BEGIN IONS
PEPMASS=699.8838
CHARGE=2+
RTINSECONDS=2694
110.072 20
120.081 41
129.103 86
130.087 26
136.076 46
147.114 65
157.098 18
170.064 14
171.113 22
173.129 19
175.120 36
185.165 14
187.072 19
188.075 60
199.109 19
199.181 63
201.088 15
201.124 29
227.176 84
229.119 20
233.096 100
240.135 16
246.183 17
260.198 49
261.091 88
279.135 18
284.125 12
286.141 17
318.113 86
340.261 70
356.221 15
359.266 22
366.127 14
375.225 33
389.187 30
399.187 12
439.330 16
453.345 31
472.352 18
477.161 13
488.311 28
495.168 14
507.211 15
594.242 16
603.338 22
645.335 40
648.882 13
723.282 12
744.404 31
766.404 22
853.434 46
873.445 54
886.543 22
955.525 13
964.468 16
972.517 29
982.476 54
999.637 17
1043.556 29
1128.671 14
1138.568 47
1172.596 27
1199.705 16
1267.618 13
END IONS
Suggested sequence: LLEAVEVGQDAVR
Est. probability: 0.99
PTMs: none | Elemental formula: C60H103N17O21 | Mass error: +1.1 ppm | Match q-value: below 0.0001
Assignments: b2 (227.176); a2 (199.181); y8 (873.445); y6 (645.335); y1 (175.120); y7 (744.404); y9 (972.517); y10 (1043.556); y11 (1172.596); internal-EVG (286.141); b3 (356.221)
Another precursor seems to contribute: MEGVESYDIDIK (2+, m/z 699.83): y1 (147.114); y2 (260.198); b2 (261.091); b3 (318.113); y3 (375.225); y4 (488.311); y5 (603.338); y6 (766.404); y7 (853.434); y8 (982.476); y10 (1138.568); y11 (1267.618)

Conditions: Protease used: trypsin. Fragment ions were generated by HCD.